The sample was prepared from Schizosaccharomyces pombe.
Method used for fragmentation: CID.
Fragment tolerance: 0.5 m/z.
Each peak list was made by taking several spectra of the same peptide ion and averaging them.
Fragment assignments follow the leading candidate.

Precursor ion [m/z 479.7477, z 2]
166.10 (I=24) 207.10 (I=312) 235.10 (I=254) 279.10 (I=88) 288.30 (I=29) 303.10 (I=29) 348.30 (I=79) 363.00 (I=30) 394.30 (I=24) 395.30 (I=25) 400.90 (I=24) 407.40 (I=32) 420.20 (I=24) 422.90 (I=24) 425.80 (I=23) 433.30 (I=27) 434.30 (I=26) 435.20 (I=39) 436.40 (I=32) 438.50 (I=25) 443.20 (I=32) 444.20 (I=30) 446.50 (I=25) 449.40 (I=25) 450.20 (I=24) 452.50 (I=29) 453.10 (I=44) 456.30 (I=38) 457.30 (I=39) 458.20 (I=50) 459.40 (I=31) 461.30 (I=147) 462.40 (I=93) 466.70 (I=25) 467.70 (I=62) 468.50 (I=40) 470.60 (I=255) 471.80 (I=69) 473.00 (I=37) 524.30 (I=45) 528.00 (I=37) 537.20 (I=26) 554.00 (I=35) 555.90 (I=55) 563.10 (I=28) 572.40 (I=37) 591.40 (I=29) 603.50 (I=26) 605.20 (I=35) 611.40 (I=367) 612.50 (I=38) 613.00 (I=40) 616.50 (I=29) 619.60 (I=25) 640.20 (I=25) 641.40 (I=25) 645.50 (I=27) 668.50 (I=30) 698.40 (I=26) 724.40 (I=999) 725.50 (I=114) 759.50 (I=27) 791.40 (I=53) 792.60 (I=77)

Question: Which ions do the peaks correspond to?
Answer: 207.10 a2; 235.10 b2; 348.30 b3; 395.30 y3; 435.20 b4; 470.60 prec-H2O^2; 524.30 y4; 611.40 y5; 612.50 y5 isotope; 724.40 y6; 725.50 y6 isotope

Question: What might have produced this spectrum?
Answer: SFLSEFTK (98%)

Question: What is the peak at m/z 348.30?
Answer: The ion b3 gives the peak at m/z 348.30; it corresponds to the first 3 residues (SFL), charge 1+.

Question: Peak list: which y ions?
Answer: y3, y4, y5 and y6.